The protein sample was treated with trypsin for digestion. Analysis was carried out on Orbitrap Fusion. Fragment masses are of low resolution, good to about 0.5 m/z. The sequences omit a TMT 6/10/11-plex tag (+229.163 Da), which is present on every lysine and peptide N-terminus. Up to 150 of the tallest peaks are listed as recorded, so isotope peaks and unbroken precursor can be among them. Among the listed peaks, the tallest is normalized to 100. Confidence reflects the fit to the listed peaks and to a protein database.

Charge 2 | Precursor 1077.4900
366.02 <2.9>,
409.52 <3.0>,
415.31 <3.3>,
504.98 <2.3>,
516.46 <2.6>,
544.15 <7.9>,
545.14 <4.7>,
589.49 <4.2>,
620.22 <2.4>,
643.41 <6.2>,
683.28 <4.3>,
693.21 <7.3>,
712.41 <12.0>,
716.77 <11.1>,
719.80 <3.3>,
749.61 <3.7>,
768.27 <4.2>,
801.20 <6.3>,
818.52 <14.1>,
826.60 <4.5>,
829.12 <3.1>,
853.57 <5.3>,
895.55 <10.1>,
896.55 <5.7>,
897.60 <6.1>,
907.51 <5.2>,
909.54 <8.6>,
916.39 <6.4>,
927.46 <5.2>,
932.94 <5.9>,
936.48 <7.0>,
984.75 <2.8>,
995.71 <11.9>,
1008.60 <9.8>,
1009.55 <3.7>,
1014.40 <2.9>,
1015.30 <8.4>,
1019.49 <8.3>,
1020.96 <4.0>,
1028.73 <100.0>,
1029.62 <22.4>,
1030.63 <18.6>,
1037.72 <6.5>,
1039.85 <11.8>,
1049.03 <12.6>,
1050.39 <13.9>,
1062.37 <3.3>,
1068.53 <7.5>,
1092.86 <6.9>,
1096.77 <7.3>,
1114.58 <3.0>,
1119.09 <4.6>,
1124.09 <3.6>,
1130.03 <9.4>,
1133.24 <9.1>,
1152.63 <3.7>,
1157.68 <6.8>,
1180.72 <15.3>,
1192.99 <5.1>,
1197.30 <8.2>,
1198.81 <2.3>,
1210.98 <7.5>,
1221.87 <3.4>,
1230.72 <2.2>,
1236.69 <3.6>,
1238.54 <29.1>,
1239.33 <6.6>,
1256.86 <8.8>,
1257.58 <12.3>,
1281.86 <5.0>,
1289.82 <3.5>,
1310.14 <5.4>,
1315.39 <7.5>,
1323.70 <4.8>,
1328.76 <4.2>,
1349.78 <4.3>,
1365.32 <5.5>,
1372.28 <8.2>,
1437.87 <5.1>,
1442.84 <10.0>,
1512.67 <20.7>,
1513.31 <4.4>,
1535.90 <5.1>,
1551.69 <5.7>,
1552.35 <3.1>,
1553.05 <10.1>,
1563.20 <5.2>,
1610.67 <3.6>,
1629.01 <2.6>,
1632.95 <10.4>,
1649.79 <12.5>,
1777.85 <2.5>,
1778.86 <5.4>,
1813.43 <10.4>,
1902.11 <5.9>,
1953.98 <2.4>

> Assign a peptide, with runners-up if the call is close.
ANEPANAPEDS[Phospho]EDEK (almost certain)

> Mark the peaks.
y4 749.61 | y5 +S[Phospho] 916.39 | y8 +PED 1257.58 | y9 +A 1328.76 | y10 +N 1442.84 | y12 +PA 1610.67 | y14²⁺ +NE 927.46 | b2 +AN 415.31 | b3 +E 544.15 | b5 +PA 712.41 | b6 +N 826.60 | b7 +A 897.60 | b10 +PED 1238.54 | b13 +S[Phospho]ED 1649.79 | b14 +E 1778.86 | y5-H3PO4 818.52 | y6-NH3 1014.40 | y9-H3PO4 1230.72 | y12-H3PO4 1512.67 | b13-H3PO4 1551.69 | a3 516.46 | p-H3PO4²⁺ 1028.73 | p-H2O²⁺ 1068.53

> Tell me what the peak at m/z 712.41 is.
m/z 712.41 = b5; the first 5 residues (ANEPA), charge 1+.